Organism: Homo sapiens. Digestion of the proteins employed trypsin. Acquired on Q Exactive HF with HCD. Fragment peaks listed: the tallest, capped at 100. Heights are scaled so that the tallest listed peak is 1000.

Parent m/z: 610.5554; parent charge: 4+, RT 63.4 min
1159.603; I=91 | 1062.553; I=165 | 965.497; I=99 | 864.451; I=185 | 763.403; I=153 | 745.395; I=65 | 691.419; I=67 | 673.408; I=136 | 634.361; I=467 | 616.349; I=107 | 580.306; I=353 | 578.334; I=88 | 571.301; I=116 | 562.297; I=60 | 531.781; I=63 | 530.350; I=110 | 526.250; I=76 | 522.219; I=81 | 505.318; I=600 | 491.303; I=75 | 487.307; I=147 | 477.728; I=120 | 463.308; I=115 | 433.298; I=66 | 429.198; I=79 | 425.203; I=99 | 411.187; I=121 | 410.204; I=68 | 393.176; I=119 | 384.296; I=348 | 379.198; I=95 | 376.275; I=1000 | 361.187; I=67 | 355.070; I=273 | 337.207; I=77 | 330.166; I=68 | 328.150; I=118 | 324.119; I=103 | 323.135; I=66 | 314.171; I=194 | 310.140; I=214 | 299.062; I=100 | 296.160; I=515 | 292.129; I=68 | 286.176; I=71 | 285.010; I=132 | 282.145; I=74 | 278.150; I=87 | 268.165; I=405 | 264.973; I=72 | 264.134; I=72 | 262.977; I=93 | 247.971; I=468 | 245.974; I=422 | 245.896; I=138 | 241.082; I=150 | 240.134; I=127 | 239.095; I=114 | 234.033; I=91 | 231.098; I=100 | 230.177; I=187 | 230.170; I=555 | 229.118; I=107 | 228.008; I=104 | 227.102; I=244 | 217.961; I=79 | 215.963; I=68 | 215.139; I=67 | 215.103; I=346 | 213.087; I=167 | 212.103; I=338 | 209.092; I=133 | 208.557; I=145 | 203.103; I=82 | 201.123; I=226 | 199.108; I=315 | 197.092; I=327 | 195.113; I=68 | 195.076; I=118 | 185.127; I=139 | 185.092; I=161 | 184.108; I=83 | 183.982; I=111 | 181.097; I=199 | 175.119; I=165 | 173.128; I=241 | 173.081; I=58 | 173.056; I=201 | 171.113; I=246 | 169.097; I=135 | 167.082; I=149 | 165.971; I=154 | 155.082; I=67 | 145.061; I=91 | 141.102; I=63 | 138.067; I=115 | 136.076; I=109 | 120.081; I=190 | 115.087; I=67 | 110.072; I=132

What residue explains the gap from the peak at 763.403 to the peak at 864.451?
Between the peaks lies a gap of 101.048, matching threonine (T), for which the residue mass is 101.048.

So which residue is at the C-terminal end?
Lysine, symbol K.

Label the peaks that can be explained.
376.275 (y(1)), 505.318 (y(2)), 634.361 (y(3)), 763.403 (y(4)), 864.451 (y(5)), 965.497 (y(6)), 1062.553 (y(7)), 531.781 (y(7)(2+)), 1159.603 (y(8)), 580.306 (y(8)(2+)), 215.103 (b(2)), 314.171 (b(3)), 487.307 (y(2)-H2O), 616.349 (y(3)-H2O), 745.395 (y(4)-H2O), 571.301 (y(8)-H2O(2+)), 197.092 (b(2)-H2O), 296.160 (b(3)-H2O), 425.203 (b(4)-H2O), 286.176 (a(3)), 310.140 (PET-H2O internal), 328.150 (PET internal), 330.166 (TVE internal), 410.204 (PTPN internal), 429.198 (PETT internal), 526.250 (PETTP internal), 230.170 (tag ion)

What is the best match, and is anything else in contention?
- (ac)-ATVEPETTPTPNPPTTEEEK(tmt) (confident)

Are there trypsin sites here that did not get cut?
Missed cleavages: none.

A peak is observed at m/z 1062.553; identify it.
The annotation at m/z 1062.553 is y(7), which stands for the last 7 residues (PTTEEEK), charge 1+.

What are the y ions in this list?
y1, y2, y3, y4, y5, y6, y7 and y8.